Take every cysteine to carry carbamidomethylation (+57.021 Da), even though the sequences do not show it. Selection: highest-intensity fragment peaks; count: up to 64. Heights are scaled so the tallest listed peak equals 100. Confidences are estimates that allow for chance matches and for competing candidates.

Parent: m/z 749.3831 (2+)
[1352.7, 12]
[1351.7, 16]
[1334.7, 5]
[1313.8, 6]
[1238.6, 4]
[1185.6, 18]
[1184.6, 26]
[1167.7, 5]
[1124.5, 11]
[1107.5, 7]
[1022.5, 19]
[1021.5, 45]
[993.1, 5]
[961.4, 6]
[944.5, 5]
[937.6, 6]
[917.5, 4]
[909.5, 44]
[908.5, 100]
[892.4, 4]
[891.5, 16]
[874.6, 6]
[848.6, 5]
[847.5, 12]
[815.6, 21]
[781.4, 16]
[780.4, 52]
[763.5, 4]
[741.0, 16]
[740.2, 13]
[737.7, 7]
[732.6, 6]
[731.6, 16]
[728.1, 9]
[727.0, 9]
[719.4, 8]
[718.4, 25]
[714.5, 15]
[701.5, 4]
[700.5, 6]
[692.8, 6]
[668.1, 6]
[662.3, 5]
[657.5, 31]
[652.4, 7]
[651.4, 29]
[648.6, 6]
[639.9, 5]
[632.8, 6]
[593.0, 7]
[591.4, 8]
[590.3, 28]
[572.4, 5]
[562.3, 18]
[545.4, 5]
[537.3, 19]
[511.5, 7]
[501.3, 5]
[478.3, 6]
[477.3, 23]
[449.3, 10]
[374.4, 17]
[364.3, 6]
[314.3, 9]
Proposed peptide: LAEYIQENYNIK (near certain, 99%)
Modifications: none
Formula: C68H104N16O22
Error: +0.4 ppm
Neutral mass: 1496.752 Da
Order not fixed by the main ion series: L1-A2
Fragment ions: 908.5: y7 | 780.4: y6 | 1021.5: y8 | 909.5: y7 isotope | 657.5: y10++ | 651.4: y5 | 590.3: b5 | 1184.6: y9 | 718.4: b6 | 477.3: b4 | 537.3: y4 | 1022.5: y8 isotope | 562.3: a5 | 1185.6: y9 isotope | 374.4: y3 | 781.4: y6 isotope | 1351.7: b11 | 891.5: y7-NH3 | 1352.7: b11 isotope | 847.5: b7 | 1124.5: b9 | 449.3: a4 | 314.3: b3 | 591.4: b5 isotope | 719.4: b6 isotope | 1107.5: b9-NH3 | 652.4: y5 isotope | 593.0: y9++ | 511.5: y8++ | 1313.8: y10 | 961.4: b8 | 700.5: b6-H2O | 478.3: b4 isotope | 848.6: b7 isotope | 944.5: b8-NH3 | 1334.7: b11-NH3 | 572.4: b5-H2O | 1167.7: y9-NH3 | 1238.6: b10 | 892.4: y7-NH3 isotope

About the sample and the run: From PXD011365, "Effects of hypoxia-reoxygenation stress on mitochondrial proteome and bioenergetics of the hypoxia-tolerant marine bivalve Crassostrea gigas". The sample is from Magallana gigas. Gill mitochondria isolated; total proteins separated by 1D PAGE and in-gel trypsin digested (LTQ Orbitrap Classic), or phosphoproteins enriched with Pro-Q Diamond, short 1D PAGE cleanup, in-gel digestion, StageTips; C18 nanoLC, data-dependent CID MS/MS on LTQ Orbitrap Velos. The sample: material: gill mitochondria; extract: phosphoprotein-enriched mitochondrial proteins. Enzymatic digestion was performed using trypsin. Expect fragment mass errors of up to 0.5 m/z.